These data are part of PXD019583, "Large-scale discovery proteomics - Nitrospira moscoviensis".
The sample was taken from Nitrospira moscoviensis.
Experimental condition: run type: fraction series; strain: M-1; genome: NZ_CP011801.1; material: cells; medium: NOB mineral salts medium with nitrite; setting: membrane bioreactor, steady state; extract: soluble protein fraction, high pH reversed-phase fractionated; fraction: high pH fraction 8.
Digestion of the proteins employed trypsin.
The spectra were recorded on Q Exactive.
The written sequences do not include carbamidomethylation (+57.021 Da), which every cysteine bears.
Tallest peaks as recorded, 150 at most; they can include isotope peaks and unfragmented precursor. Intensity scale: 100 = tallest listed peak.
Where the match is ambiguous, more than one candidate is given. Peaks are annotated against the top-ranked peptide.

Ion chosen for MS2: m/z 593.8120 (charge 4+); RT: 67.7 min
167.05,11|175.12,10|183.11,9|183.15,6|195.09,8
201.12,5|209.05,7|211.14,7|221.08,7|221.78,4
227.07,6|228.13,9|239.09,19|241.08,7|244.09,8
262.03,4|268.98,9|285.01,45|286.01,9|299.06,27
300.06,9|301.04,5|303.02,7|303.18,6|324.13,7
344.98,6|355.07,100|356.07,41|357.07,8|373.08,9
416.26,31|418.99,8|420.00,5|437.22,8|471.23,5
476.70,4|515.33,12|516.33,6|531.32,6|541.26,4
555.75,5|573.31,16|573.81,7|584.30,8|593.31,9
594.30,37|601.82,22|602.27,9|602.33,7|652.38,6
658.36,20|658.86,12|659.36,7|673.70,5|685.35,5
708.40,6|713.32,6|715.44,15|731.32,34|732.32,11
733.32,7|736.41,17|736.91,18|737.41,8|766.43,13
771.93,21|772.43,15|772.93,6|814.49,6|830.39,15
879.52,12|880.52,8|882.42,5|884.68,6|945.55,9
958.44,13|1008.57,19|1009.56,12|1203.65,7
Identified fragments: b7 at 731.32, y3 at 416.26, y10^2 at 601.82, y14^2 at 771.93, y11^2 at 658.36, y8 at 1008.57, y13^2+i at 736.91, y13^2 at 736.41, y9^2 at 573.31, y14^2+i at 772.43, b8 at 830.39, b10 at 958.44, y6 at 766.43, y11^2+i at 658.86, y4 at 515.33, y7 at 879.52, b7+i at 732.32, y1 at 175.12, b6 at 602.27, int VAG at 228.13, b2-17 at 183.11, y7+i at 880.52, y13^2+2i at 737.41, int LGHE at 437.22, y11^2+2i at 659.36, b7+2i at 733.32, int GHE at 324.13, y9^2+i at 573.81, b7-18 at 713.32, y2 at 303.18, y5 at 652.38, y4+i at 516.33, y14^2+2i at 772.93
ID: KAESGEEVAGVLGHELNHVLQR (confidence 99%)
Theoretical neutral mass: 2371.2244 Da | Mass error: -2.3 ppm | Bond coverage: 16 of 21 | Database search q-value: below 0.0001 | From protein: Putative Peptidase, family M48 (NITMOv2_4560, A0A0K2GJA6) | Taxon: Nitrospira moscoviensis | Residues whose order the peaks leave open: K1-E6